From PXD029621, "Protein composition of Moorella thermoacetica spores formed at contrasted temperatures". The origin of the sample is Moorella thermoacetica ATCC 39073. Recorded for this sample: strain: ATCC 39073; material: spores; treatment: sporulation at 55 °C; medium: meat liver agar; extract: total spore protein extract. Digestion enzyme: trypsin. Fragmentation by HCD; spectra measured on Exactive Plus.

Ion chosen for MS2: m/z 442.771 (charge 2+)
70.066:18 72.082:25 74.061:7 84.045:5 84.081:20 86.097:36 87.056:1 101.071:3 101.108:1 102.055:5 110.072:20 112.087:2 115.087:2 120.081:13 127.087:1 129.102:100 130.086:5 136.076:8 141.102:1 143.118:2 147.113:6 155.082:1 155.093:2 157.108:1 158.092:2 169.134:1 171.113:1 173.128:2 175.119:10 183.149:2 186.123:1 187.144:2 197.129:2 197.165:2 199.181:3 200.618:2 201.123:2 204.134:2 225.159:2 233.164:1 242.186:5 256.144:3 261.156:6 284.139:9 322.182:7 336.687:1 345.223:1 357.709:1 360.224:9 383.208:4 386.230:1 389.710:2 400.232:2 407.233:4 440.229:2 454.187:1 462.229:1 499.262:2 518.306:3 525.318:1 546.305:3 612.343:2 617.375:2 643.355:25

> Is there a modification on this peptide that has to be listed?
No, nothing to report.

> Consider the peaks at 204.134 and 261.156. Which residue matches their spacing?
Spacing 57.022 -> glycine (G), residue mass 57.021.

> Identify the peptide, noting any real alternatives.
LKPWVGGK
Estimated confidence: confident

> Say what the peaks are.
70.066 is imm P, 72.082 is imm V, 84.081 is imm K-NH3, 86.097 is imm L/I, 101.108 is imm K, 129.102 is y1-H2O, 130.086 is y1-NH3, 147.113 is y1, 186.123 is y2-H2O, 204.134 is y2, 225.159 is b2-NH3, 242.186 is b2, 261.156 is y3, 322.182 is y6++, 360.224 is y4, 383.208 is int. PWV, 386.230 is y7++, 440.229 is int. PWVG, 525.318 is b4, 546.305 is y5, 643.355 is y6

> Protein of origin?
3-isopropylmalate dehydratase large subunit (leuC, Q2RG98), residues 169 to 176 (other genes whose proteins hold it: 1).

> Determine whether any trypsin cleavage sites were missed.
Missed sites: 0.